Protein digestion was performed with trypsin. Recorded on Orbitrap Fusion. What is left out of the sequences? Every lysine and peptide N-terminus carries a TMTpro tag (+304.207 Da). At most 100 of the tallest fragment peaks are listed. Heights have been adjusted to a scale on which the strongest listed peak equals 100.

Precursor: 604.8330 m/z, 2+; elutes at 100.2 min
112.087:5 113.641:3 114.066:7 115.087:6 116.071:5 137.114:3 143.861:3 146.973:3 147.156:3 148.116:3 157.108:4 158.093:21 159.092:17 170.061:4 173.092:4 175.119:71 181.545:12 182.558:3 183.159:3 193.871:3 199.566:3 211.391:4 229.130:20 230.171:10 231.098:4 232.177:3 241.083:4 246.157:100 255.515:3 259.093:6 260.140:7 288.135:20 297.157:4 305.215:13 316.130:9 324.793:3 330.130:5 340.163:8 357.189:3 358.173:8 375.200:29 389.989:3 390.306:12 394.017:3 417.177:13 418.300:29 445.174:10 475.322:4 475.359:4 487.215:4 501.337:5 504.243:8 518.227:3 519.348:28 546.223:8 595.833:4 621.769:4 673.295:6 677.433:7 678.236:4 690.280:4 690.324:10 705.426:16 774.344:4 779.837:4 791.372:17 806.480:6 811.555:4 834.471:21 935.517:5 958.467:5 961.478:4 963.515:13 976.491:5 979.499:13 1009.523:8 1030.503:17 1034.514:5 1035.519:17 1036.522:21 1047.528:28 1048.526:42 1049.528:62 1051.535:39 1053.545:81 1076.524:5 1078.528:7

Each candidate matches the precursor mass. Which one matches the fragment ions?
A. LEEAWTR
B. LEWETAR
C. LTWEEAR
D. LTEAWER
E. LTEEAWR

Chosen: C (LTWEEAR). Matches (b and y ions) = 3 for A, 5 for B, 11 for C, 5 for D and 5 for E.

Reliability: 0.99
Ions assigned: 112.087 -> imm(R-NH3), 157.108 -> y1-H2O, 158.093 -> y1-NH3, 159.092 -> imm(W), 175.119 -> y1, 229.130 -> y2-NH3, 231.098 -> internal EE-CO, 241.083 -> internal EE-H2O, 246.157 -> y2, 259.093 -> internal EE, 260.140 -> internal TW-CO, 288.135 -> internal TW, 305.215 -> intact tag, 316.130 -> internal WE, 330.130 -> internal EEA, 357.189 -> y3-H2O, 358.173 -> y3-NH3, 375.200 -> y3, 390.306 -> a1, 417.177 -> internal TWE, 418.300 -> b1, 445.174 -> internal WEE, 487.215 -> y4-NH3, 501.337 -> b2-H2O, 504.243 -> y4, 519.348 -> b2, 546.223 -> internal TWEE, 595.833 -> precursor-H2O++, 673.295 -> y5-NH3, 677.433 -> a3, 690.324 -> y5, 705.426 -> b3, 774.344 -> y6-NH3, 791.372 -> y6, 806.480 -> a4, 834.471 -> b4, 935.517 -> a5, 963.515 -> b5